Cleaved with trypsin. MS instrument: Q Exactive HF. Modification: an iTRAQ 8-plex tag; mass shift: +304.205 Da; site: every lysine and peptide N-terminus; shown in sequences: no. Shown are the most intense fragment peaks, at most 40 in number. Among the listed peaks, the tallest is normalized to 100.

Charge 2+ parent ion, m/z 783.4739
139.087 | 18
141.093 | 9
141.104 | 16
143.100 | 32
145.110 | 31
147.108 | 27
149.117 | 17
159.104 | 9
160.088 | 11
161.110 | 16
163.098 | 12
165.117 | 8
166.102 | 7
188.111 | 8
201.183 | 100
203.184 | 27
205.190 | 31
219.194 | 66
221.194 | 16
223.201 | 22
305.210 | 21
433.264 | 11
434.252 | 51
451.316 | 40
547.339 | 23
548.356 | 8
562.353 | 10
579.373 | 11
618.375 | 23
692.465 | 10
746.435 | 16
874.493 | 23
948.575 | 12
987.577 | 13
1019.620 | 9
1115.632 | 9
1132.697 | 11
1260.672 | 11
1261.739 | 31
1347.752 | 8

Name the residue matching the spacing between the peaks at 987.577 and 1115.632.
A residue mass of 128.059, that of glutamine (Q), matches the observed gap of 128.055.

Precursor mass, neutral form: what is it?
1564.933 Da [(m/z − 1.00728) × 2].

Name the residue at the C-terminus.
K, that is, lysine.

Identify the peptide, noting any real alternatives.
ELAQQIQK (very strong)

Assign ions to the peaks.
451.316 [y1]; 579.373 [y2]; 692.465 [y3]; 948.575 [y5]; 1019.620 [y6]; 1132.697 [y7]; 434.252 [b1]; 547.339 [b2]; 618.375 [b3]; 746.435 [b4]; 874.493 [b5]; 987.577 [b6]; 1115.632 [b7]; 562.353 [y2-NH3]; 305.210 [intact tag]